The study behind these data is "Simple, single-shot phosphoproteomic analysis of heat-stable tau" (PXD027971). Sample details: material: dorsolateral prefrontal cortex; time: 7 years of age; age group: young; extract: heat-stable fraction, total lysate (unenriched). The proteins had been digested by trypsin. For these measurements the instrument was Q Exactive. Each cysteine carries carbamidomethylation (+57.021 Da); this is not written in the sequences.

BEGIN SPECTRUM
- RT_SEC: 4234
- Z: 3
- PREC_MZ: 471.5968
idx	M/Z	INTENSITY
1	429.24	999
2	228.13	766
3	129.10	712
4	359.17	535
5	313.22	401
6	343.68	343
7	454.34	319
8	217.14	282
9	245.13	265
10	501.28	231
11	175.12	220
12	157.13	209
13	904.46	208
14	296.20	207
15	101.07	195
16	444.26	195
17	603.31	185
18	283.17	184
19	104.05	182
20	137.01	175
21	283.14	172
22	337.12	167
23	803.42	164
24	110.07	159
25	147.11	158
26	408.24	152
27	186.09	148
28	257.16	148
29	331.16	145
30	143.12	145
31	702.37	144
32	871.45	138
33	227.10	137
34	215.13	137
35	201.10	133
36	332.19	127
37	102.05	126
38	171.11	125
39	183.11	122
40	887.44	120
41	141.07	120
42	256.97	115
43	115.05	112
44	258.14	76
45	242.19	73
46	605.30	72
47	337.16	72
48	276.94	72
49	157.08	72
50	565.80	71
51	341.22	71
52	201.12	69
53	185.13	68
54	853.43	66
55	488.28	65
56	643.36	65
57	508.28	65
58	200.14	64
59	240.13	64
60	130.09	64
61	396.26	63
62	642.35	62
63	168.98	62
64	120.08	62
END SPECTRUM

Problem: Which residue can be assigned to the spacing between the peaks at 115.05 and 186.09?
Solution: The difference is 71.04, which corresponds to alanine (A), residue mass 71.04.

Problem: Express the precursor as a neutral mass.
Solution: 1411.769 Da, which is the difference m/z − 1.00728 multiplied by 3.

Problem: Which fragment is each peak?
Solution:
  147.11 y1 +K
  332.19 y3 +GQ
  429.24 y4 +P
  215.13 y4^2
  887.44 y8
  508.28 y9^2 +K
  115.05 b2 +GG
  186.09 b3 +A
  871.45 b9
  129.10 y1-H2O
  130.09 y1-NH3
  257.16 y2-H2O
  258.14 y2-NH3
  853.43 b9-H2O
  101.07 immonium Q
  102.05 immonium E

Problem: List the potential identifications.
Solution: GGAVLKEDTLPGQK
How sure: confident

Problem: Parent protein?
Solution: Basigin (BSG, A0A5F8AUS2, Macaca mulatta), residues 216 to 229 (not unique: other genes encoding it, 1).

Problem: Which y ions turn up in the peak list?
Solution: y1, y3, y4, y8 and y9.

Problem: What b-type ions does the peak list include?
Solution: b2, b3 and b9.